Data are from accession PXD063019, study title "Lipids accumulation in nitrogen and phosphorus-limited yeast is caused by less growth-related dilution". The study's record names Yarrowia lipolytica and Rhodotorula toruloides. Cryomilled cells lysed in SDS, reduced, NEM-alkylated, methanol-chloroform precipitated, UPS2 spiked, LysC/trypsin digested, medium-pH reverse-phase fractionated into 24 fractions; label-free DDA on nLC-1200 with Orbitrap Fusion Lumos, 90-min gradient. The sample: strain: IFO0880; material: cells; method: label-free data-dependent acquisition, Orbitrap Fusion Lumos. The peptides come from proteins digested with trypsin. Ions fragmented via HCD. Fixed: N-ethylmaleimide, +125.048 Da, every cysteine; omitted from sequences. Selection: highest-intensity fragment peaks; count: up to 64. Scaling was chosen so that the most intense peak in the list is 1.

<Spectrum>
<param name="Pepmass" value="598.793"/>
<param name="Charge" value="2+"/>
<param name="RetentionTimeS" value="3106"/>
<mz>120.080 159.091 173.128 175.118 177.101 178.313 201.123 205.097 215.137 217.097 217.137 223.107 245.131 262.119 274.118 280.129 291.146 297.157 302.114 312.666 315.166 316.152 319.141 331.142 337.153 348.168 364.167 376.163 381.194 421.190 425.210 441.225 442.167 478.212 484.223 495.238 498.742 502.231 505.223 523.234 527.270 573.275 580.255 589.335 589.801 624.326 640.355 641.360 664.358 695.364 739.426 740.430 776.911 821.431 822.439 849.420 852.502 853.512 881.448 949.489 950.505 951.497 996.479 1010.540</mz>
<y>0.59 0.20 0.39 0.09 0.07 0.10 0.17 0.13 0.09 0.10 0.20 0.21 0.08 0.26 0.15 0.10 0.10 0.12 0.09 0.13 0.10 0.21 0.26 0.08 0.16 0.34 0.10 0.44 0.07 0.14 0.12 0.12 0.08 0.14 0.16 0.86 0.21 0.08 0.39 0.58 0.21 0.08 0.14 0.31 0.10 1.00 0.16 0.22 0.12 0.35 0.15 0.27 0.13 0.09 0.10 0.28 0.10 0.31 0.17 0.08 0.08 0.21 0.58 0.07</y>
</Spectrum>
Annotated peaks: 175.118 y1, 527.270 y4, 624.326 y5, 312.666 y5++, 695.364 y6, 881.448 y7, 441.225 y7++, 996.479 y8, 498.742 y8++, 201.123 b2, 316.152 b3, 502.231 b4, 573.275 b5, 484.223 b4-H2O, 173.128 a2, 589.801 p-H2O++, 159.091 immonium W
Suggested sequence: SIDWAPHTNR
Conf.: very strong, 99%
Other possibilities: none
Modifications: none
Share of listed intensity explained: 32%
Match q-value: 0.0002
Precursor neutral mass: 1195.571 Da